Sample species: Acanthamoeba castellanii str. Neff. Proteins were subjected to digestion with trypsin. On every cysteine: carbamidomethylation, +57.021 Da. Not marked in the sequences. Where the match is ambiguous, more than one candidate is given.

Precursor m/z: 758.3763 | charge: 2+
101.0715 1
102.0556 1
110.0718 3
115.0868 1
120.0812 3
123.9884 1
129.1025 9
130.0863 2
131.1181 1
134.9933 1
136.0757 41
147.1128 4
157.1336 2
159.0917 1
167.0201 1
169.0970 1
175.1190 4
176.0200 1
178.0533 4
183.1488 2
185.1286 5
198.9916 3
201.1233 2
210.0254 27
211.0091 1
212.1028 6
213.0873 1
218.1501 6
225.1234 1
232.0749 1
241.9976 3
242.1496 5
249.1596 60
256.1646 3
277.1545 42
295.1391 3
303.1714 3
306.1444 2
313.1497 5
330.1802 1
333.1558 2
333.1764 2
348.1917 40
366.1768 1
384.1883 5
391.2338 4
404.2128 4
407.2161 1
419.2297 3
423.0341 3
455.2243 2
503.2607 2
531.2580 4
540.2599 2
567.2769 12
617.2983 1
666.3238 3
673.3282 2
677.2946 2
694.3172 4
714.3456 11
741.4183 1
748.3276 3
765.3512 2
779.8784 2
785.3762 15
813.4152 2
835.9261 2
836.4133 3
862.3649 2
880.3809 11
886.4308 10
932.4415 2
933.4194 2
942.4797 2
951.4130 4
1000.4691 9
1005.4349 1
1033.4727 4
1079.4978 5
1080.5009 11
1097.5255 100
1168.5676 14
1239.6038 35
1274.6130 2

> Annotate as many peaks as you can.
y1+ +K	147.1128
y2+ +A	218.1501
y3+ +D	333.1764
y4+ +A	404.2128
y5+ +Y	567.2769
y6+ +F	714.3456
y7+ +A	785.3762
y8+ +T	886.4308
y9+ +N	1000.4691
y10+ +P	1097.5255
y11+ +A	1168.5676
y12+ +A	1239.6038
b2+ +YI	277.1545
b3+ +A	348.1917
b4+ +A	419.2297
y1-H2O+	129.1025
y1-NH3+	130.0863
y2-NH3+	201.1233
y7-H2O++	384.1883
y10-NH3+	1080.5009
y10-H2O++	540.2599
b3-H2O+	330.1802
a2+	249.1596
a4+	391.2338
internal IA-CO	157.1336
internal AP	169.0970
internal IA	185.1286
internal PN	212.1028
internal IAA	256.1646
internal PNT-H2O	295.1391
internal PNT	313.1497
internal PNTAF	531.2580
internal PNTAFY	694.3172
immonium F	120.0812
immonium Y	136.0757

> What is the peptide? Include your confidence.
YIAAPNTAFYADAK - 99%

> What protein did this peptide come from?
Expansin, putative (ACA1_377840, L8GR97), residues 58 to 71.

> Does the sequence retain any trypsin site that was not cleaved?
No missed sites.

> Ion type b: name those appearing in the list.
b2, b3 and b4.

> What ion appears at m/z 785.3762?
The ion y7+ accounts for m/z 785.3762: the last 7 residues (AFYADAK), charge 1+.